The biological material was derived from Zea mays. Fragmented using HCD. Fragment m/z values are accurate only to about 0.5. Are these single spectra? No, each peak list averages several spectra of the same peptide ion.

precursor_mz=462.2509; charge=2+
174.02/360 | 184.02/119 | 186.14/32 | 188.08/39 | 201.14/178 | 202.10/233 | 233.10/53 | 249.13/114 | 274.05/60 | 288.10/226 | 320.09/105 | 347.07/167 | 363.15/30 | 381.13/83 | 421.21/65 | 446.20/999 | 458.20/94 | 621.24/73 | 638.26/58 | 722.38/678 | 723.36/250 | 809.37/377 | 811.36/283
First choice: NSYLASLR (99%)
PTMs: none; Share of listed intensity explained: 73%; Bond coverage: 4 of 7; Order taken from the database: Y3-L4, A5-S6, L7-R8
Fragment ions: {"a2": 174.02, "b2-18": 184.02, "b2": 202.10, "y2": 288.10, "b3-18": 347.07, "y4": 446.20, "y6": 722.38, "y6 isotope": 723.36, "y7": 809.37}